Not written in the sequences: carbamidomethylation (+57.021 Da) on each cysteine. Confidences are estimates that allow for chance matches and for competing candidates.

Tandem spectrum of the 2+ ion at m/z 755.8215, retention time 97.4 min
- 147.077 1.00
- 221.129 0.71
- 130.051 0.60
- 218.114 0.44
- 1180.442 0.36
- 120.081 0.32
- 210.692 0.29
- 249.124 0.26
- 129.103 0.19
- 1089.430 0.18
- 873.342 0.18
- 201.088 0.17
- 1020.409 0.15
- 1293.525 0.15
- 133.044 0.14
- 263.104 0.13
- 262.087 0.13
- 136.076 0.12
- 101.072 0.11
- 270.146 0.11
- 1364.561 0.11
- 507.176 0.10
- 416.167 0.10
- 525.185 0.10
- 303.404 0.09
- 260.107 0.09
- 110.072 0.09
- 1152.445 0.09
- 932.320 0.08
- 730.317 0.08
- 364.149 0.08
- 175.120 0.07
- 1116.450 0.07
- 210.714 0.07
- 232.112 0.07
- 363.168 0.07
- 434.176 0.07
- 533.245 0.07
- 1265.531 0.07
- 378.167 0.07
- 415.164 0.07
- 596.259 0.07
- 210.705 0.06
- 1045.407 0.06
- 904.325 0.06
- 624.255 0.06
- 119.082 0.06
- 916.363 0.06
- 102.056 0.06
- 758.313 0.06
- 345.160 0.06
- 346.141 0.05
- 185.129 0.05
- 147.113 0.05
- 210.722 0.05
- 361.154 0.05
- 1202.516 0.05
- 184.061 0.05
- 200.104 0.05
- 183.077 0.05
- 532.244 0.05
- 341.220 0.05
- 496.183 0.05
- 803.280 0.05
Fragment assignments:
- 147.08: y1
- 218.11: y2
- 249.12: b2
- 378.17: b3
- 758.31: b7
- 873.34: b8
- 1020.41: b9
- 1180.44: b10
- 1293.53: b11
- 1364.56: b12
- 130.05: y1-NH3
- 200.10: y2-H2O
- 201.09: y2-NH3
- 1045.41: y9-NH3
- 1116.45: y10-NH3
- 221.13: a2
- 730.32: a7
- 1152.45: a10
- 1265.53: a11
- 185.13: internal LA
- 263.10: internal DF
- 345.16: internal CLA
- 101.07: imm Q
- 102.06: imm E
- 110.07: imm H
- 120.08: imm F
- 133.04: imm C(cam)
Peptide: TFEADGHDFCLAQ (secure, 99%)
Precursor error: +6.0 ppm
Share of listed intensity explained: 65%
Bonds covered: 8 of 12
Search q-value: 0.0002
Precursor neutral mass: 1509.628 Da
Residues the ladder does not order: T1-F2, A4-H7

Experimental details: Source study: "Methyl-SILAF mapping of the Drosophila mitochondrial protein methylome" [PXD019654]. Material from Drosophila melanogaster was analysed. The proteins underwent trypsin digestion. The fragments were produced by HCD.